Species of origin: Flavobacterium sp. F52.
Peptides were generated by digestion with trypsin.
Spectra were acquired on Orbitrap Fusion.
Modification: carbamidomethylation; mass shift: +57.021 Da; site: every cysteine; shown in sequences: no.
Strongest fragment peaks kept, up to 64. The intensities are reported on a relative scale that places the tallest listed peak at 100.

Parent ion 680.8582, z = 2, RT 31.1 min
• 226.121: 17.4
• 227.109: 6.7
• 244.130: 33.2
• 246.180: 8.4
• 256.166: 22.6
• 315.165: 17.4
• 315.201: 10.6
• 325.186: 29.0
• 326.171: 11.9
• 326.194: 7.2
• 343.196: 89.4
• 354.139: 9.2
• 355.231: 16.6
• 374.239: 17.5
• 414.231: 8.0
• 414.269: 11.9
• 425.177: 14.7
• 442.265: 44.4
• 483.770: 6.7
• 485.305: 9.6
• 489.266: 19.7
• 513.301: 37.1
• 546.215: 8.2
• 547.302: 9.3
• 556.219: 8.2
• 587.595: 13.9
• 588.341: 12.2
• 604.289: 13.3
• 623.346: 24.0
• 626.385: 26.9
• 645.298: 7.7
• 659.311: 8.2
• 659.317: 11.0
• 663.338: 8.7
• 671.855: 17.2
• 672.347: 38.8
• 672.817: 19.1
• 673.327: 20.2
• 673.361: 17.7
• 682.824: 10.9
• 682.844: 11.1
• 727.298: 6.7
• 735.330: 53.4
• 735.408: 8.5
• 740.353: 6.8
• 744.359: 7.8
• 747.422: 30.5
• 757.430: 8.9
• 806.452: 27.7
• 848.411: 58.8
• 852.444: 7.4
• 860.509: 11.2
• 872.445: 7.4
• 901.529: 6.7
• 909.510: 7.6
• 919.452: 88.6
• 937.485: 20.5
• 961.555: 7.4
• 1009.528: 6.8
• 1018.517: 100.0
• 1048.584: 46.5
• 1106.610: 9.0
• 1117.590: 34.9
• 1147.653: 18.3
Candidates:
1. DKVVALMDDLNK (confidence 99%)
Modified residues: none
Monoisotopic mass: 1359.7068 Da
Error: -3.6 ppm
Matched intensity: 61%
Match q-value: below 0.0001
Measured neutral mass: 1359.702 Da
Peak assignments: b2-H2O at 226.12; b2 at 244.13; a3 at 315.20; b3-H2O at 325.19; b3-NH3 at 326.17; b3 at 343.20; y3 at 374.24; a4 at 414.27; b4 at 442.27; a5 at 485.31; y4 at 489.27; b5 at 513.30; y5 at 604.29; y11^2 at 623.35; b6 at 626.39; precursor-H2O^2 at 671.86; precursor-NH3^2 at 672.35; y6 at 735.33; b7 at 757.43; y7 at 848.41; b8 at 872.45; y8 at 919.45; y9 at 1018.52; y10 at 1117.59